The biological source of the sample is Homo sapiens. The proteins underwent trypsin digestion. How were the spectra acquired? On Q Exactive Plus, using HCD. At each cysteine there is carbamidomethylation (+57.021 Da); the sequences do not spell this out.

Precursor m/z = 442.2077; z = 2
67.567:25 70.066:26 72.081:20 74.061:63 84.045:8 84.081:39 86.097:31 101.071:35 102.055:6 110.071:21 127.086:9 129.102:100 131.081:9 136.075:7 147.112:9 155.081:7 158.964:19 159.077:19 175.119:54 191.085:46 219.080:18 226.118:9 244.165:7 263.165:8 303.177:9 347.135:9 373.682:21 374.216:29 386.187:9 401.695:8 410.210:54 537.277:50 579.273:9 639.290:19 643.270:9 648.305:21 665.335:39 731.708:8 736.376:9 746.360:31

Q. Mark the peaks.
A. 175.12 -> y1 | 303.18 -> y2 | 374.22 -> y3 | 537.28 -> y4 | 665.34 -> y5 | 736.38 -> y6 | 219.08 -> b2 | 347.14 -> b3 | 648.31 -> y5-NH3 | 155.08 -> b2-CH4SO | 191.09 -> a2 | 410.21 -> p-CH4SO++ | 84.05 -> immonium Q-NH3 | 101.07 -> immonium Q | 136.08 -> immonium Y

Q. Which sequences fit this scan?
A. M[+15.9949]AQYAQR [near certain, 99%]